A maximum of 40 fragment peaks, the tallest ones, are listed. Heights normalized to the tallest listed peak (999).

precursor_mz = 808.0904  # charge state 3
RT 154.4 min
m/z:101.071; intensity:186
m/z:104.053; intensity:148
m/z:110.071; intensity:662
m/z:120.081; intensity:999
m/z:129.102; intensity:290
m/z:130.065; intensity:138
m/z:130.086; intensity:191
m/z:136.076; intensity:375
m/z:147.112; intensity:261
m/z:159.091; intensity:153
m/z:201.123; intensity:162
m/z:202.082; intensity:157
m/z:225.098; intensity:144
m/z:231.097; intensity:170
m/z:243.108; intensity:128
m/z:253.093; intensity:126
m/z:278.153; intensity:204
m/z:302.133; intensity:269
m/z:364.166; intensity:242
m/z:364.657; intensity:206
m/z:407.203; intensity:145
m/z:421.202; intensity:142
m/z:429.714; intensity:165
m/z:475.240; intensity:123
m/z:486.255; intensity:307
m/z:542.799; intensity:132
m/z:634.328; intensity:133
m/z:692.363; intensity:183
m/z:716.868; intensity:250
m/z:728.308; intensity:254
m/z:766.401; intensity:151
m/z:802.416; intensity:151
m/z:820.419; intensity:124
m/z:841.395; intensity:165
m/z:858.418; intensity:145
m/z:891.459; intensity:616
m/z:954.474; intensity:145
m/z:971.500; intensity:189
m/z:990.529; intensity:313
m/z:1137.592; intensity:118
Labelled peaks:
147.112 → y1 +K
278.153 → y2 +M
692.363 → y6
820.419 → y7 +Q
891.459 → y8 +A
990.529 → y9 +V
1137.592 → y10 +F
243.108 → b2 +QN
858.418 → b7
429.714 → b7^2
971.500 → b8 +L
486.255 → b8^2
542.799 → b9^2 +L
716.868 → b12^2 +SNF
766.401 → b13^2 +V
129.102 → y1-H2O
130.086 → y1-NH3
225.098 → b2-H2O
475.240 → b4-H2O
728.308 → b6-NH3
364.166 → b6-H2O^2
364.657 → b6-NH3^2
841.395 → b7-NH3
421.202 → b7-NH3^2
954.474 → b8-NH3
634.328 → b11-H2O^2
101.071 → a1
802.416 → prec-NH3^3
201.123 → LS internal
202.082 → SN internal
231.097 → TE internal
253.093 → HD internal
302.133 → TEA internal
104.053 → immonium M
110.071 → immonium H
120.081 → immonium F
Rank 1: QNLHHDILLSNFVAQTEALMK (prob. 0.99)
Mods: none
Theoretical neutral mass: 2421.2475 Da
Error: +0.8 ppm
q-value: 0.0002
Protein's organism: Brugia malayi
Neutral mass: 2421.249 Da

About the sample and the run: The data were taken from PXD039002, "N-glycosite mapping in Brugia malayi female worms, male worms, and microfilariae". The sample is from Brugia malayi. The sample: material: microfilariae; time: microfilariae; treatment: PNGase F deglycosylation in 18O water; extract: total tryptic peptides (no enrichment). Enzyme: trypsin. Spectra from Q Exactive, fragmentation method HCD.